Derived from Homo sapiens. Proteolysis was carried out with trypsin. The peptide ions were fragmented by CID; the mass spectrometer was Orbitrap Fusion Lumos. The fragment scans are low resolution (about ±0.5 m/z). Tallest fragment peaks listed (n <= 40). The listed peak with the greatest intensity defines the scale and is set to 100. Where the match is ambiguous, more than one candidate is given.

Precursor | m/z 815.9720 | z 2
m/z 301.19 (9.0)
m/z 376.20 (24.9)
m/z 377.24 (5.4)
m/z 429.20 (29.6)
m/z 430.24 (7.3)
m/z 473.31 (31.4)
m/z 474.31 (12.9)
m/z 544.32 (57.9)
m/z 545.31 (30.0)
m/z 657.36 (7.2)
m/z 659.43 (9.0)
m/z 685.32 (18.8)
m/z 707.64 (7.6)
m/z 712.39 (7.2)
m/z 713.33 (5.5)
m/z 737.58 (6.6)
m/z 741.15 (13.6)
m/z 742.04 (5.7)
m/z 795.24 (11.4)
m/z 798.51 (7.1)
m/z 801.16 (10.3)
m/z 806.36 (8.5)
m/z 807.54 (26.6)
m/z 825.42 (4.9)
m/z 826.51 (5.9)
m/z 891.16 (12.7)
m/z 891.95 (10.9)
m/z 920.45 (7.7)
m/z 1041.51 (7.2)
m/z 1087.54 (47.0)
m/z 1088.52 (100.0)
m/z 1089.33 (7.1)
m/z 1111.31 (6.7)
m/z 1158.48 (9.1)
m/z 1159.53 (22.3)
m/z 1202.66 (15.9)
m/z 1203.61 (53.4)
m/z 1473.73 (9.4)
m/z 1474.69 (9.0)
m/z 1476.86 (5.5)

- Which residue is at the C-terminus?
  Lysine, written K.

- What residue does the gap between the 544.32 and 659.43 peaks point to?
  Spacing 115.11 -> aspartate (D), residue mass 115.03.

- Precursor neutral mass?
  1629.929 Da, i.e. (m/z − 1.00728) × 2.

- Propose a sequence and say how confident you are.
  [+229.1629]-AQPWLFDAPK[+229.1629]
Assignment confidence: secure, 99%

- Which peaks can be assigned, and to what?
  b(1) at 301.19, y(1) at 376.20, y(1) isotope at 377.24, b(2) at 429.20, b(2) isotope at 430.24, y(2) at 473.31, y(2) isotope at 474.31, y(3) at 544.32, y(4) at 659.43, b(4) at 712.39, y(5) at 806.36, b(5) at 825.42, b(7) at 1087.54, y(7)-NH3 at 1088.52, y(7)-NH3 isotope at 1089.33, b(8) at 1158.48, y(8) at 1202.66

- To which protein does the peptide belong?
  Uridine diphosphate glucose pyrophosphatase NUDT22 (NUDT22, Q9BRQ3), residues 51 to 60.

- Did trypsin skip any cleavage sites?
  No.